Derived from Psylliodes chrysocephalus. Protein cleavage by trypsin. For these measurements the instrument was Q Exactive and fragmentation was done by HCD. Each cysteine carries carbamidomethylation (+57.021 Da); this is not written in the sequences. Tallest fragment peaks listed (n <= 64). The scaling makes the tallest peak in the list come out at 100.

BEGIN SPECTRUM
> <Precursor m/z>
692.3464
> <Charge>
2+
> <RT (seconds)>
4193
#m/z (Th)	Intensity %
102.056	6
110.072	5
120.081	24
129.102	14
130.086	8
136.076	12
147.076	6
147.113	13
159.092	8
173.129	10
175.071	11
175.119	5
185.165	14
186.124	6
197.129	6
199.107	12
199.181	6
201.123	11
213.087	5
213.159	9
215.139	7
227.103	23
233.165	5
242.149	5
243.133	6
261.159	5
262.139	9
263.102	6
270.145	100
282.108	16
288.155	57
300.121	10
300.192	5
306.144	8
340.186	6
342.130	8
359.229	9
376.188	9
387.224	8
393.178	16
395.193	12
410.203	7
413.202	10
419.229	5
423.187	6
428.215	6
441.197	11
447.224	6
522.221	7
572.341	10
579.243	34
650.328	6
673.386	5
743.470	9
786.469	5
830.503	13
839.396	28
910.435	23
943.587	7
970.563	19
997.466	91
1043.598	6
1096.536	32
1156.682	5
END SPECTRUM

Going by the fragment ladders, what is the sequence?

Precursor m/z 692.3464, charge 2+, neutral mass 1382.678 Da.

y ladder from the C-terminus, baseline water + proton = 19.018:
y1 147.113: +128.095 = K
y2 262.139: +115.026 = D
y3 393.178: +131.039 = M
y4 522.221: +129.043 = E
y5 579.243: +57.022 = G
y7 839.396: +260.153 = a gap (could be F + L/I, in either order)
y8 910.435: +71.039 = A
y9 997.466: +87.031 = S
y10 1096.536: +99.070 = V
Remainder from the last y ion to MH+: 287.15 = a gap (could be M + R, in either order)

Stepping through the b ions from the N-terminus, beginning from a proton (1.007):
b2 175.071: +174.064 = a mass that would fit S + S
b3 288.155: +113.084 = L/I
b4 387.224: +99.069 = V

These singly charged ions give only part of the sequence: {174.064}LVSA{260.153}GEMDK. Mass does not tell L from I, so L stands for either.

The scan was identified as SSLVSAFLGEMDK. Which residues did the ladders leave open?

Gap 174.064 -> SS (174.064)
Gap 260.153 -> FL (260.152)
The peptide's calculated mass is 1382.675 Da.

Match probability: 99%
Matched peaks: 102.056: E immonium, 120.081: F immonium, 129.102: y1-H2O+, 130.086: y1-NH3+, 147.076: a2+, 147.113: y1+, 173.129: int SL-CO, 175.071: b2+, 185.165: int LV-CO, 201.123: int SL, 213.159: int LV, 233.165: int FL-CO, 261.159: int FL, 262.139: y2+, 270.145: b3-H2O+, 288.155: b3+, 300.192: int SLV, 306.144: int SAF, 359.229: a4+, 387.224: b4+, 393.178: y3+, 419.229: int SAFL, 447.224: int FLGE, 522.221: y4+, 579.243: y5+, 839.396: y7+, 910.435: y8+, 997.466: y9+, 1096.536: y10+